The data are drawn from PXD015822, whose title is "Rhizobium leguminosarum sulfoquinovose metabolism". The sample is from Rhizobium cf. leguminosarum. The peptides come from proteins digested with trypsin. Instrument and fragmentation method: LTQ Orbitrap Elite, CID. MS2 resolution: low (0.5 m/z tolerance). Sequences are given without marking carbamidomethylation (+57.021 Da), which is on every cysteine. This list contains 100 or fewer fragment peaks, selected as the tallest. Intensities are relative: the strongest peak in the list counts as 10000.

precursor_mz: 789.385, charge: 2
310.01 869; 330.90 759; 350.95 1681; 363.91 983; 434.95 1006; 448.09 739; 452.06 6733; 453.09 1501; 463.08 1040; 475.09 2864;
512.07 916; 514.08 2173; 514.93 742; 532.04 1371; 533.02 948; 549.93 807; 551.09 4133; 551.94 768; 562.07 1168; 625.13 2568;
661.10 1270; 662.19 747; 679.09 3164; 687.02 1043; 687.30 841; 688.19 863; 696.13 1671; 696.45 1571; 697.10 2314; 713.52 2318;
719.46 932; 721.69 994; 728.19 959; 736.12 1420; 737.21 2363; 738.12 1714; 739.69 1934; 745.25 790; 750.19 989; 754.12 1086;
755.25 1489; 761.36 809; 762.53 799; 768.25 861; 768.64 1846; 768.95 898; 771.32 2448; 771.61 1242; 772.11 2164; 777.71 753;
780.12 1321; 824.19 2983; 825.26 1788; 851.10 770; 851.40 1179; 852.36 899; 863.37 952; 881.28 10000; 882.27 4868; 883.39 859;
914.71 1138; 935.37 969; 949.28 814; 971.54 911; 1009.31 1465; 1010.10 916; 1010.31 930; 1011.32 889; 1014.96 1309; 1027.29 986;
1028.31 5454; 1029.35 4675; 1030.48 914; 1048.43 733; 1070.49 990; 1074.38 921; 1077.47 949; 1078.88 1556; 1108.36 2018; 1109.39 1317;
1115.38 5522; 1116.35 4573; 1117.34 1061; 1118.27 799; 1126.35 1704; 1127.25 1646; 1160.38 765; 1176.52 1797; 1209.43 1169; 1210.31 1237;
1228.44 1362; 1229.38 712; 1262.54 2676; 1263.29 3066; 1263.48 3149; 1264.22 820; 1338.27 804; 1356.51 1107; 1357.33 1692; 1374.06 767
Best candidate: VSEFSFGSWVTFGK [firm]
Calculated mass: 1576.7562 Da
Explained intensity: 48%
Bonds covered: 11 of 13
Measured neutral mass: 1576.755 Da
Fragment matches:
ion	m/z
y(3)	350.95
y(4)	452.06
y(4) isotope	453.09
b(4)	463.08
b(5)-18	532.04
b(5)	549.93
y(5)	551.09
y(5) isotope	551.94
b(6)-18	679.09
y(12)^2	696.13
b(6)	697.10
b(7)-18	736.12
y(6)	737.21
y(13)^2	739.69
b(7)	754.12
precursor-18^2	780.12
y(7)	824.19
y(7) isotope	825.26
y(8)	881.28
y(8) isotope	882.27
b(9)-18	1009.31
b(9)	1027.29
y(9)	1028.31
b(10)-18	1108.36
b(10)-18 isotope	1109.39
y(10)	1115.38
y(10) isotope	1116.35
b(10)	1126.35
b(11)-18	1209.43
y(11)	1262.54
b(12)-18	1356.51